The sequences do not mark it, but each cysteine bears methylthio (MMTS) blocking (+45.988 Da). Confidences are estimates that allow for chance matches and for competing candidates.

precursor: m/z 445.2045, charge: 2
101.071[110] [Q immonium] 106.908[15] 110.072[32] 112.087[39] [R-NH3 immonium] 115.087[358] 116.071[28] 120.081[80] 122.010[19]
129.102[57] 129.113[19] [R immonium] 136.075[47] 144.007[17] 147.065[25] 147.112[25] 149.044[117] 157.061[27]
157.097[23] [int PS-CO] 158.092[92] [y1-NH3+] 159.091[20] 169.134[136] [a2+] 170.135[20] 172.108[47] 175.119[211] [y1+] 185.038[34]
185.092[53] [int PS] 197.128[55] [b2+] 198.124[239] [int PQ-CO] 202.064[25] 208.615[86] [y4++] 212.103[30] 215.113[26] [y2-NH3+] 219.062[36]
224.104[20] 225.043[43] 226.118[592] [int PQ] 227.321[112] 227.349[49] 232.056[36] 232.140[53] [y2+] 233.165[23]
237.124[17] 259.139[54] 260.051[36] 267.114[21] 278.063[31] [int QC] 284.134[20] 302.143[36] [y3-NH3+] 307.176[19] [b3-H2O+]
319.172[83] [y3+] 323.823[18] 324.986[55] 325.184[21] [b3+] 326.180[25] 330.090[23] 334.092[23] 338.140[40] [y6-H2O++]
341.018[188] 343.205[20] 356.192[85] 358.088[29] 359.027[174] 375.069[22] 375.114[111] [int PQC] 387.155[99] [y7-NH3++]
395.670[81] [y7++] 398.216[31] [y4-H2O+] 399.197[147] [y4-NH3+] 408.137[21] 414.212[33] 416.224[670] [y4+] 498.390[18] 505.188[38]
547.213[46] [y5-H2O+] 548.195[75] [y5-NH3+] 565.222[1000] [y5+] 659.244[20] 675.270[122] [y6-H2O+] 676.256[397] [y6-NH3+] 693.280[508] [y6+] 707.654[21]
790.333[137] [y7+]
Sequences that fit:
* VPQCPSGR	secure, 99%
Theoretical neutral mass: 888.3946 Da
Share of listed intensity explained: 70%
Organism: Homo sapiens
Measured neutral mass: 888.394 Da
Residues the ladder does not order: none

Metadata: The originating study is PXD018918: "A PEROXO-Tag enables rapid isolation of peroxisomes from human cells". The sample was obtained from Homo sapiens. The sample: strain: HEK293T; material: whole-cell lysate; extract: none (whole-cell digest); pool: Control-PEROXO and HA-PEROXO cells combined, high pH fractionated. enzyme=trypsin. Measured on Q Exactive HF-X.